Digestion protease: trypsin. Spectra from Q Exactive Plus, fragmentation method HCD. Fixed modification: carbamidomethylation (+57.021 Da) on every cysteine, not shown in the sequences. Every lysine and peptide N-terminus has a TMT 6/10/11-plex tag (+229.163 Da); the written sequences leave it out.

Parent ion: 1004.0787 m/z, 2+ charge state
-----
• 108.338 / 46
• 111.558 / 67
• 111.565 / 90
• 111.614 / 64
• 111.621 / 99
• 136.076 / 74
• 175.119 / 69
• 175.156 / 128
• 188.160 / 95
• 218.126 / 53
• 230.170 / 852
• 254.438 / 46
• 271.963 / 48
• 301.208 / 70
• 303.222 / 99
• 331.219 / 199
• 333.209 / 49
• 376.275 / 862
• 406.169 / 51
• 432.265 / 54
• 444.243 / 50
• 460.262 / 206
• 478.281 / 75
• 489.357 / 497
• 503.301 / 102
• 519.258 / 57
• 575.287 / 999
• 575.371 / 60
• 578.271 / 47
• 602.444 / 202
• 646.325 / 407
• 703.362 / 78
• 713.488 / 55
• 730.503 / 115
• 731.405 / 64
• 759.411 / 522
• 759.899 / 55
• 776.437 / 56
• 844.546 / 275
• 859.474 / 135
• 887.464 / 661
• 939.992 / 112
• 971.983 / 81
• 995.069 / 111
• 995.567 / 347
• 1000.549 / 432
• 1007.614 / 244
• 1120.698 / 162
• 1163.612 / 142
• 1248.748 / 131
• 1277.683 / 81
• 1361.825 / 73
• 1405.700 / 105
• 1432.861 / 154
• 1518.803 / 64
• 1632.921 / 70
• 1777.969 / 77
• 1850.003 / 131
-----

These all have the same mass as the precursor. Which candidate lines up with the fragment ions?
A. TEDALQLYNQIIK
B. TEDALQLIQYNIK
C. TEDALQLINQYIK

Candidate A.

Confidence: 99%
Identified fragments: immonium Y 136.076; intact tag 230.170; a1 303.222; b1 331.219; y1 376.275; int. YNQ 406.169; a2 432.265; b2 460.262; y2 489.357; int. QLYN 519.258; b3 575.287; y3 602.444; b4 646.325; y4-NH3 713.488; y4 730.503; b5 759.411; y5 844.546; a6 859.474; b6 887.464; p-H2O^2 995.069; p-NH3^2 995.567; b7 1000.549; y6 1007.614; y7 1120.698; b8 1163.612; y8 1248.748; y9 1361.825; b10 1405.700; y10 1432.861; b11 1518.803